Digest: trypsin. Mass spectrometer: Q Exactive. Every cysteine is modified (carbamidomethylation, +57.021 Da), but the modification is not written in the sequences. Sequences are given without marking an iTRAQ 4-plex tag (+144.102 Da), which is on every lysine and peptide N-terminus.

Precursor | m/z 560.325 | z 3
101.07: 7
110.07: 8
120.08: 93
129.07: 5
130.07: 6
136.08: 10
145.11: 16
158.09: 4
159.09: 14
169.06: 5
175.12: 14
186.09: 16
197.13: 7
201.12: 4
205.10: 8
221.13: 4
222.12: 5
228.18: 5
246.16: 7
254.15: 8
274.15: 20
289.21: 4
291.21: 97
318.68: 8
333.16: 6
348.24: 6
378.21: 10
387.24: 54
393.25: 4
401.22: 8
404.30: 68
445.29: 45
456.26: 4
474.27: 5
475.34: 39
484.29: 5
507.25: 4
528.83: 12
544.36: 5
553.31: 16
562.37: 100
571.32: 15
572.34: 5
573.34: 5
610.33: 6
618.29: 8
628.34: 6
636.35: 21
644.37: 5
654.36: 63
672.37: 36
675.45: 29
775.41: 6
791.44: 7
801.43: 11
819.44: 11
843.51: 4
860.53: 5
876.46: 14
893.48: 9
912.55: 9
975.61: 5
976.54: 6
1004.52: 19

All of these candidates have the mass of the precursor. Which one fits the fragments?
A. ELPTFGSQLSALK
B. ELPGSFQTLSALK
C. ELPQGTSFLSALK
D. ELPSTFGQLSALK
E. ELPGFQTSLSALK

Candidate D. Tally of matched b and y ions: 10 for A, 11 for B, 9 for C, 14 for D and 9 for E.

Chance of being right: 0.99
Annotated peaks: [(291.21, "y1+"), (404.30, "y2+"), (475.34, "y3+"), (562.37, "y4+"), (675.45, "y5+"), (860.53, "y7+"), (274.15, "b1+"), (387.24, "b2+"), (484.29, "b3+"), (571.32, "b4+"), (672.37, "b5+"), (819.44, "b6+"), (876.46, "b7+"), (1004.52, "b8+"), (544.36, "y4-H2O+"), (393.25, "y6-H2O++"), (843.51, "y7-NH3+"), (553.31, "b4-H2O+"), (654.36, "b5-H2O+"), (801.43, "b6-H2O+"), (246.16, "a1+"), (644.37, "a5+"), (791.44, "a6+"), (158.09, "internal-GQ-CO"), (186.09, "internal-GQ"), (201.12, "internal-LS"), (205.10, "internal-FG"), (333.16, "internal-FGQ"), (618.29, "internal-PSTFGQ"), (101.07, "Imm-Q"), (120.08, "Imm-F"), (145.11, "intact tag")]